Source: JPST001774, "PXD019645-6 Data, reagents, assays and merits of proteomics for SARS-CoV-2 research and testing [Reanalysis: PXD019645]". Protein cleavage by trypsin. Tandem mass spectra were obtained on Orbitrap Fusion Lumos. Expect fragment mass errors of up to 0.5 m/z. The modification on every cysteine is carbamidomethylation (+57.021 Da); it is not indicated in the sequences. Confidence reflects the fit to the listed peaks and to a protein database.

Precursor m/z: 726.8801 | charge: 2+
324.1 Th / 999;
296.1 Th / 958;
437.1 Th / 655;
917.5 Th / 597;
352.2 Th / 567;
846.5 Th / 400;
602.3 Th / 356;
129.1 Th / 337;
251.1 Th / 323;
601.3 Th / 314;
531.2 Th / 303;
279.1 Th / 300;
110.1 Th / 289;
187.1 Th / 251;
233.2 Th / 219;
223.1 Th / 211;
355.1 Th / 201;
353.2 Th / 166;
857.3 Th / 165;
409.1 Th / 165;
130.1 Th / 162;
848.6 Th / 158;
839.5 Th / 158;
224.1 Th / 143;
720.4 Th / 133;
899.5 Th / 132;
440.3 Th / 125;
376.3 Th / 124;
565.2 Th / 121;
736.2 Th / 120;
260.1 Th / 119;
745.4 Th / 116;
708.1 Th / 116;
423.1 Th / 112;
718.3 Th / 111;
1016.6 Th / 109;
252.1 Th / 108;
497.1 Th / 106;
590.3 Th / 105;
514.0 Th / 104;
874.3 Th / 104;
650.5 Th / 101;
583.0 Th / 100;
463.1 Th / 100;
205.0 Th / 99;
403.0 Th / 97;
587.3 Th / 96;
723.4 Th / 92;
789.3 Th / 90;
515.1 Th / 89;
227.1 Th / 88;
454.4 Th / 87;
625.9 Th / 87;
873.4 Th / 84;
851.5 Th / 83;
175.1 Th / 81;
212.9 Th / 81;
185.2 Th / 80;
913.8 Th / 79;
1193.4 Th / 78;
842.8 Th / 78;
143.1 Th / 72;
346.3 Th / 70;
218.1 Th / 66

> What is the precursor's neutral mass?
By the relation M = (m/z − 1.00728) × 2, M is 1451.746 Da.

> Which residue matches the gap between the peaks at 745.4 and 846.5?
The gap amounts to 101.1; the matching residue is threonine (T) at residue mass 101.0.

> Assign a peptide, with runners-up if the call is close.
CYIVATVDRDLK - very high, 99%

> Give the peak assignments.
129.1 -> y1-H2O; 260.1 -> y2; 296.1 -> a2; 324.1 -> b2; 409.1 -> a3; 437.1 -> b3; 531.2 -> y4; 745.4 -> y6; 789.3 -> b7-H2O; 846.5 -> y7; 899.5 -> y8-H2O; 917.5 -> y8; 1016.6 -> y9; 1193.4 -> b10

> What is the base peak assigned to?
The peak at m/z 324.1 belongs to b2, i.e. the first 2 residues (CY), charge 1+.

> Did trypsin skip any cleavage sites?
The missed-cleavage count is 1, with no cut after R9.